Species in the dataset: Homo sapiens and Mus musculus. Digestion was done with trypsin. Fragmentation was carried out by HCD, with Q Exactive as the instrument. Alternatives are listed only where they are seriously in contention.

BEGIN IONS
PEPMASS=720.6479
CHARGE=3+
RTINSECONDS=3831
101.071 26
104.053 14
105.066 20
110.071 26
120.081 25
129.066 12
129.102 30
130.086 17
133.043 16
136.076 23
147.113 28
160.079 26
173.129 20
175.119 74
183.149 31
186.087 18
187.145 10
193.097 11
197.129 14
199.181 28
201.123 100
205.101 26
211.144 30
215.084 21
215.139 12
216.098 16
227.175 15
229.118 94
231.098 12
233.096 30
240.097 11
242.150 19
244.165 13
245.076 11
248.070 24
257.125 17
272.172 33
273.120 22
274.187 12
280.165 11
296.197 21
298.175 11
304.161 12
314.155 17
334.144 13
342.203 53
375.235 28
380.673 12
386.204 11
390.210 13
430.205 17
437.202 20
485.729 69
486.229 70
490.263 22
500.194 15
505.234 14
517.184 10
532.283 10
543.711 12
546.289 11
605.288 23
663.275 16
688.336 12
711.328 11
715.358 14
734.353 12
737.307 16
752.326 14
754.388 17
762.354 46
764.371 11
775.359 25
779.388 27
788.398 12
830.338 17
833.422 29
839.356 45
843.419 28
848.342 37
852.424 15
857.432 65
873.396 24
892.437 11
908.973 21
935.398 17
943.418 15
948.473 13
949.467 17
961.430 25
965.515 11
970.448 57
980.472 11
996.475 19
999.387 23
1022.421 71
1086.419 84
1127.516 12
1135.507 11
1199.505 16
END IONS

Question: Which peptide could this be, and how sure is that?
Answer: MTVDESGQLISC(cam)SM(ox)DDTVR
Estimated probability: 99%
Also possible: none close

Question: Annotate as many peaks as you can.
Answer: y1 175.119 | y2 274.187 | y3 375.235 | y4 490.263 | y5 605.288 | y6 752.326 | y7 839.356 | y8 999.387 | y8 2+ 500.194 | y9 1086.419 | y9 2+ 543.711 | y10 1199.505 | b2 233.096 | b8 848.342 | b9 961.430 | y7-CH4SO 775.359 | y9-CH4SO 1022.421 | y10-CH4SO 1135.507 | b2-H2O 215.084 | b3-H2O 314.155 | b8-H2O 830.338 | b9-H2O 943.418 | a2 205.101 | int(SGQ) 273.120 | int(SGQL) 386.204 | Q immonium 101.071 | M immonium 104.053 | C(cam) immonium 133.043

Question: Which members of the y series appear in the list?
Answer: y1, y2, y3, y4, y5, y6, y7, y8, y9 and y10.